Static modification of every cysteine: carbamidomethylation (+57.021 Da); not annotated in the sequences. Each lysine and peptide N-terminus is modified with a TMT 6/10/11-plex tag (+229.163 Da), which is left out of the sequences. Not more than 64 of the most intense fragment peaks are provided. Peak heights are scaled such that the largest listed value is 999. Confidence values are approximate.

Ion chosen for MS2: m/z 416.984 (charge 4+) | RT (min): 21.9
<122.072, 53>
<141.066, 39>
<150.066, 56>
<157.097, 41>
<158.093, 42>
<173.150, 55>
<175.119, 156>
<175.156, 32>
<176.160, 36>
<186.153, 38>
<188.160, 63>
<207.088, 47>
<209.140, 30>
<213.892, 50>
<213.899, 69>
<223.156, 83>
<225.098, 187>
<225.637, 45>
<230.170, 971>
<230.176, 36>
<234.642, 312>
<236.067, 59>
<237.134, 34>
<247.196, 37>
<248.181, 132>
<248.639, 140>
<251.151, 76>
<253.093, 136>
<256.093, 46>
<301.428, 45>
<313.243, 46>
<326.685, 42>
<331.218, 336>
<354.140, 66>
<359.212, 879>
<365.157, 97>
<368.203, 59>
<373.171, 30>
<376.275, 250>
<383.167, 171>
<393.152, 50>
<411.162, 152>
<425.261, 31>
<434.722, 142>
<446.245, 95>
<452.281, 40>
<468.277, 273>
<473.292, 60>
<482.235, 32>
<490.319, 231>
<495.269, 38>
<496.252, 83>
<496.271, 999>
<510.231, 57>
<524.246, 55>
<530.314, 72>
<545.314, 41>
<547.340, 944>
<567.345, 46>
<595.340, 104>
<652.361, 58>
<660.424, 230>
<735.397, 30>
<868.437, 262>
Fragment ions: 496.271: b2 | 230.170: cleaved tag | 547.340: y3 | 359.212: b1 | 331.218: a1 | 468.277: a2 | 868.437: b6 | 376.275: y1 | 490.319: y2 | 660.424: y4 | 225.098: int(DH-CO) | 411.162: int(GTDH) | 434.722: b6++ | 248.639: b2++ | 253.093: int(DH) | 595.340: b3 | 223.156: int(HL-CO) | 251.151: int(HL) | 530.314: y3-NH3 | 354.140: int(TDH) | 473.292: y2-NH3 | 368.203: b5-H2O++ | 652.361: b4 | 567.345: a3 | 326.685: b4++ | 157.097: int(VG) | 237.134: int(HV) | 735.397: b5-H2O | 373.171: int(VGTD) | 209.140: int(HV-CO)
Likeliest peptide: EHVGTDHLGNK
Match confidence: 99%
Mods: only the fixed ones
Formula: C66[13C]8H119N19[15N]2O22
Theoretical neutral mass: 1663.9048 Da
Backbone bonds with an ion: 9 of 10
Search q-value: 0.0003
Precursor neutral mass: 1663.907 Da

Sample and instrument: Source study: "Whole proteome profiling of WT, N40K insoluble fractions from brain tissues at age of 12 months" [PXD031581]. Sample origin: Mus musculus. Sample details: run type: fraction series; material: hippocampus; time: 12 months of age; extract: RIPA-insoluble fraction (8 M urea, 2% SDS); tmt mix: wild type and N40K transgenic; fraction: 32. Digested with trypsin. Data were collected with HCD fragmentation on Q Exactive HF.